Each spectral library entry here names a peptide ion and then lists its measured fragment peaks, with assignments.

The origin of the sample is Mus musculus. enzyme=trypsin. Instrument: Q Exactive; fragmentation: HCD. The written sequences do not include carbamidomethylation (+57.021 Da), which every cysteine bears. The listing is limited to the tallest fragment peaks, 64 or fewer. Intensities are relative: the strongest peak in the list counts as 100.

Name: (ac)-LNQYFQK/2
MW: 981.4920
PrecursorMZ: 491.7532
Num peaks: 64
70.066 21
72.081 24
74.061 5
84.045 16 imm. Q-NH3
84.081 26 imm. K-NH3
86.097 100 imm. L/I
87.044 8
87.056 7 imm. N
88.040 5
89.060 10
101.071 13 imm. Q
102.055 8
110.071 12
110.096 9
112.087 8
115.087 5
120.081 31 imm. F
128.107 84 a1
129.102 24 y1-H2O
130.086 13 y1-NH3
133.086 7
136.075 26 imm. Y
147.112 17 y1
155.118 5
157.133 6
158.092 5
165.102 5
173.128 9
175.118 22
183.113 10
185.128 10
187.144 7
195.087 5
196.145 5
197.128 8
201.123 6
207.112 5
224.139 8
240.133 7
243.108 8 internal NQ
248.160 5
249.160 5
252.134 11 b2-H2O
256.165 7
257.160 8 y2-H2O
258.144 20 y2-NH3
270.144 7 b2
275.171 10 y2
276.133 10 internal FQ
302.883 10
377.196 5
387.202 6
398.203 5 b3
406.172 5 internal NQY
422.239 14 y3
437.682 6
506.239 6
585.303 9 y4
669.301 15
696.333 5 y5-NH3
713.359 5 y5
782.384 11
827.403 7 y6
883.435 5
Confidence: 90%